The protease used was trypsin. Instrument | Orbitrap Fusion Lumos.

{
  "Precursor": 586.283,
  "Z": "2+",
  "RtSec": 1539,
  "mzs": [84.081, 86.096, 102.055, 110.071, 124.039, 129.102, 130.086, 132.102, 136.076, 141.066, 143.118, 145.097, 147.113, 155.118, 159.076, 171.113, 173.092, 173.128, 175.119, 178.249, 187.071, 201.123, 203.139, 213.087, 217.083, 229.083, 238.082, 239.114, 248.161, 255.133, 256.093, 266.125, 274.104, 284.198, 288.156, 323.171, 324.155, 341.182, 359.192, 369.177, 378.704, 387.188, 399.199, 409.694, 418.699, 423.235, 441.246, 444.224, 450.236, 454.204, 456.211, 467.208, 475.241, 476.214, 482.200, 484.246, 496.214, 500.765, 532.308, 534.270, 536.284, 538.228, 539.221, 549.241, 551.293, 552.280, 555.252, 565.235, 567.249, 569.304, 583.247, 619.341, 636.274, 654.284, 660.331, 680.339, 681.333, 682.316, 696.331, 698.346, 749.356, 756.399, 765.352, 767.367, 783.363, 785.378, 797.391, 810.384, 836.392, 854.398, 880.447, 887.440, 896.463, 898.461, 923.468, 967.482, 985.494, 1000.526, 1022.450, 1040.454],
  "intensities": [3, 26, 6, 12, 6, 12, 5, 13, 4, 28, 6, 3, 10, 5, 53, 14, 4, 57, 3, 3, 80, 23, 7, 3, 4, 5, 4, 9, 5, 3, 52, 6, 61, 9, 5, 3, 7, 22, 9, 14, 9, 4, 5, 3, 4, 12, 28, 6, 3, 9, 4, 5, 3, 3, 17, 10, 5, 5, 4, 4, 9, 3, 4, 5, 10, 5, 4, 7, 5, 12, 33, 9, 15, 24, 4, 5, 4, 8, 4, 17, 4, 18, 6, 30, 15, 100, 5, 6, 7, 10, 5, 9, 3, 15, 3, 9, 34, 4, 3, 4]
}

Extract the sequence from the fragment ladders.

Precursor: m/z 586.283; charge: 2+; neutral mass: 1170.551 Da.

From the C-terminus, the y series, with water plus one proton (19.018) as its origin:
y1 132.102: +113.084 = L/I
y2 203.139: +71.037 = A
y4 441.246: +238.107 = a gap (could be H + T, in either order)
y5 569.304: +128.058 = Q
y6 698.346: +129.042 = E
y7 785.378: +87.032 = S
y8 898.461: +113.083 = L/I
y9 985.494: +87.033 = S
Intact peptide (MH+) less the final y ion: 186.06 = a gap (could be W, or A + D, or E + G, in either order)

Starting from a proton (1.007), the b series reads from the N-terminus:
b? 187.071: +186.064 = a gap (could be W, or A + D, or E + G, in either order)
b? 274.104: +87.033 = S
b? 387.188: +113.084 = L/I
b? 1040.454: +653.266 = an unresolved gap
MH+ less water exceeds the last b ion by 113.09, corresponding to L/I

Sequence with mass gaps: <gap 186.064>SLSEQ<gap 238.107>AL. Mass does not tell L from I, so L stands for either.

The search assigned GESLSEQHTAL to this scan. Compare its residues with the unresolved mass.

- GE: calculated 186.064, observed 186.064
- HT: calculated 238.107, observed 238.107
Total: 1170.552 Da calculated, 1170.551 Da from the precursor.

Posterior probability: 0.99
Labelled peaks: 86.10 imm. L/I | 102.06 imm. E | 110.07 imm. H | 132.10 y1 | 145.10 int(TA-CO) | 159.08 a2 | 173.09 int(TA) | 173.13 int(SL-CO) | 187.07 b2 | 201.12 int(SL) | 203.14 y2 | 217.08 int(ES) | 239.11 int(HT) | 256.09 b3-H2O | 266.13 int(QH) | 274.10 b3 | 288.16 int(SLS) | 359.19 a4 | 369.18 b4-H2O | 387.19 b4 | 423.24 y4-H2O | 441.25 y4 | 456.21 b5-H2O | 476.21 b9-H2O^2 | 482.20 int(SEQH) | 484.25 y9-H2O^2 | 496.21 int(EQHT) | 551.29 y5-H2O | 552.28 y5-NH3 | 569.30 y5 | 680.34 y6-H2O | 698.35 y6 | 767.37 y7-H2O | 785.38 y7 | 880.45 y8-H2O | 898.46 y8 | 967.48 y9-H2O | 985.49 y9 | 1022.45 b10-H2O | 1040.45 b10